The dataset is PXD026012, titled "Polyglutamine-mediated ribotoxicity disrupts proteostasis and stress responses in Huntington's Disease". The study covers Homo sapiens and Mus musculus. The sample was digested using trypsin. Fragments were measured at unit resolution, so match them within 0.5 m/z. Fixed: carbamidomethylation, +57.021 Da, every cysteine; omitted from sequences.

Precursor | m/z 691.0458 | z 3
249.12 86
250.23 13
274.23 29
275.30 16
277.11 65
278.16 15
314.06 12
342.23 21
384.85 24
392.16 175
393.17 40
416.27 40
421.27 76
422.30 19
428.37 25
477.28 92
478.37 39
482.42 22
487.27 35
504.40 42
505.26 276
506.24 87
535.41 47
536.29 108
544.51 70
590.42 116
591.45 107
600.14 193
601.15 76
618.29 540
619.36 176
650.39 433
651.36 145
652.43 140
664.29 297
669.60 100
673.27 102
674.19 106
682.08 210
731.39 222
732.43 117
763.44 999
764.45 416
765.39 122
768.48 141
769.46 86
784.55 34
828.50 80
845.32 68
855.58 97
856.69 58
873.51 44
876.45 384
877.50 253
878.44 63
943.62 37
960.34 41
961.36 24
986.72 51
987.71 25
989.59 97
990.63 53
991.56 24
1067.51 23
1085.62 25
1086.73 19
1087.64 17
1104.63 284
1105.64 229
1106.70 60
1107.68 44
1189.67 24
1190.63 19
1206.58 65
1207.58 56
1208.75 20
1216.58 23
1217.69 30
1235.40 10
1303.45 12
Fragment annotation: y3 +QLR (416.27), y7 (768.48), y7++ (384.85), y8 +S (855.58), y10 +TE (1085.62), b8 (873.51), b9 +I (986.72), b10++ +T (544.51), b11 +E (1216.58), b16++ (828.50), y7 isotope (769.46), y8 isotope (856.69), b9 isotope (987.71), y10 isotope (1086.73)
Proposed peptides:
  (+43.01)-ALKEASMVITESPAALQLR, probability 80%
Observed mass: 2070.116 Da